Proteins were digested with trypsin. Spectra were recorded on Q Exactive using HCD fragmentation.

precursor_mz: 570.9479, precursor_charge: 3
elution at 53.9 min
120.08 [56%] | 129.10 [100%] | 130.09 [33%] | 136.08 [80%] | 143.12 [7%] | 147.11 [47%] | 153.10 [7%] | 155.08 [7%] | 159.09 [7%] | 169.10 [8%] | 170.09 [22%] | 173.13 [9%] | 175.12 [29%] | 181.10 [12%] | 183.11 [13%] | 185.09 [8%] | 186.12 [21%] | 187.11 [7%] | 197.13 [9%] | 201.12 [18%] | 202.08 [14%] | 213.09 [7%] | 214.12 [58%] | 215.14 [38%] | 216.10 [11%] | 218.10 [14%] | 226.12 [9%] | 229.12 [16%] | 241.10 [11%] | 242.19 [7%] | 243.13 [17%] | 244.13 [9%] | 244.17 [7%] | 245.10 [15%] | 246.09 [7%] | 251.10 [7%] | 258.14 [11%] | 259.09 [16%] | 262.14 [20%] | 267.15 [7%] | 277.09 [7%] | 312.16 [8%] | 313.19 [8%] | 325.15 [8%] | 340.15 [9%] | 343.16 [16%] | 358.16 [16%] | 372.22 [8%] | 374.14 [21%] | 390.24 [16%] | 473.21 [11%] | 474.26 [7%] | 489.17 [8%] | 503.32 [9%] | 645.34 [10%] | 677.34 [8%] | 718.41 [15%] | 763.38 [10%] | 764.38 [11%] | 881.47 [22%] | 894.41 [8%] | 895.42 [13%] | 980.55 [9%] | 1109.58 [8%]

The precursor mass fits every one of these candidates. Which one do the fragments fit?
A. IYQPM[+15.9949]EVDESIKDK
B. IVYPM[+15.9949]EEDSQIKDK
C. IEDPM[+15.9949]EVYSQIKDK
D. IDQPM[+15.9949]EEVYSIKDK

(C)

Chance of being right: 99%
Marked peaks: 129.10 y1-H2O+; 130.09 y1-NH3+; 136.08 Y immonium; 147.11 y1+; 187.11 y3-NH3++; 215.14 a2+; 243.13 b2+; 244.13 y2-H2O+; 262.14 y2+; 340.15 b3-H2O+; 358.16 b3+; 372.22 y3-H2O+; 374.14 internal PM[+15.9949]E; 390.24 y3+; 473.21 internal PM[+15.9949]EV; 489.17 internal EDPM[+15.9949]; 503.32 y4+; 645.34 y11-CH4SO++; 677.34 y11++; 718.41 y6+; 881.47 y7+; 980.55 y8+; 1109.58 y9+